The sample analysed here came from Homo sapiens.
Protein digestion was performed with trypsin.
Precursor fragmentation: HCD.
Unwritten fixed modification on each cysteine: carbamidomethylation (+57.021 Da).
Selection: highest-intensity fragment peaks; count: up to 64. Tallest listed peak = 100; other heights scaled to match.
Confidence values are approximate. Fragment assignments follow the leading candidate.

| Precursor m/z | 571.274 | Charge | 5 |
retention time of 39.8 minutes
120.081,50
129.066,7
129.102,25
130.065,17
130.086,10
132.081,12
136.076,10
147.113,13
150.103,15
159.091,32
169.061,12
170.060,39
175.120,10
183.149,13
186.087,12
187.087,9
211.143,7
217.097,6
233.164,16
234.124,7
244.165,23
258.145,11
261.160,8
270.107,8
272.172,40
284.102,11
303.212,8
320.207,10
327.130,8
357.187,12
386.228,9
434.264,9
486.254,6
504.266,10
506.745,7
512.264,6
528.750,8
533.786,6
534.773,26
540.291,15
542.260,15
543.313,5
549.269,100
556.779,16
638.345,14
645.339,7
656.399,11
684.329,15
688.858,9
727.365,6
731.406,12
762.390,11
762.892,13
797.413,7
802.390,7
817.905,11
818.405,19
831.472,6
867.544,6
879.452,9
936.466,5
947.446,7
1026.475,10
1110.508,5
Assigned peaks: y1 +K = 147.113, y4 +EVE = 504.266, y6 +WQ = 818.405, y7 +E = 947.446, y8 +Y = 1110.508, y13^2+ = 817.905, y1-18 = 129.102, y1-17 = 130.086, y2-18 = 258.145, y4-18 = 486.254, b2-17 = 284.102, imm. F = 120.081, imm. Y = 136.076, imm. W = 159.091
ID: WNFDFQNHKPLEGKYEWQEVEK with an M+1 precursor
P(correct): 0.75
Other candidates: WNFDFQN(deam)HKPLEGKYEWQEVEK - 0.10; WNFDFQ(deam)NHKPLEGKYEWQEVEK - 0.05
From protein: Cyclin-dependent kinase inhibitor 1B (CDKN1B, P46527) | Position in protein: 60-81 | Measured neutral mass: 2851.334 Da (M+1 peak)